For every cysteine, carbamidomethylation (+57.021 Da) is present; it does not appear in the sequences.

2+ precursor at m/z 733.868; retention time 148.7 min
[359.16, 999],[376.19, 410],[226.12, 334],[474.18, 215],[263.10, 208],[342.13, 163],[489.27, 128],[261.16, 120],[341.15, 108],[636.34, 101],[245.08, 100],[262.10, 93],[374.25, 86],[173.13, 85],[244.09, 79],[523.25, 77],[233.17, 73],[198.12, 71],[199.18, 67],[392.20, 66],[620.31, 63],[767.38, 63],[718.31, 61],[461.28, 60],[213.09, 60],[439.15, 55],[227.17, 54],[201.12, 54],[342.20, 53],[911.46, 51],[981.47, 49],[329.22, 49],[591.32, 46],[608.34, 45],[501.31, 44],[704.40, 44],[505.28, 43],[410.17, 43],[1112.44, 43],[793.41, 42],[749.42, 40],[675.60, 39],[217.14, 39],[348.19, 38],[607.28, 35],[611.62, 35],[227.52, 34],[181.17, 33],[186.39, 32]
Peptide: FDLIFLMLDPQD
Estimated confidence: 0.99
PTMs: none; Theoretical neutral mass: 1465.7163 Da; Explained intensity: 77%; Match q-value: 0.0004; Measured neutral mass: 1465.721 Da; Residues the ladder does not order: F1-D2, M7-L8, Q11-D12
Fragment annotation:
198.12  internal-PQ-28
199.18  internal-LI-28
213.09  internal-DP
226.12  internal-PQ
227.17  internal-LI
233.17  internal-IF-28
244.09  y2-18
245.08  y2-17
261.16  internal-IF
262.10  y2
263.10  b2
341.15  y3-18
342.13  y3-17
342.20  internal-DLI
348.19  a3
359.16  y3
374.25  internal-LIF
376.19  b3
392.20  internal-FLM
474.18  y4
489.27  b4
505.28  internal-IFLM
608.34  a5
636.34  b5
718.31  y6
749.42  b6

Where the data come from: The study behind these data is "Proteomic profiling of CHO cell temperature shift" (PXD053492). organism=Cricetulus griseus. Proteolytic enzyme: trypsin. Instrument used: Orbitrap Eclipse. Fragmentation used: HCD.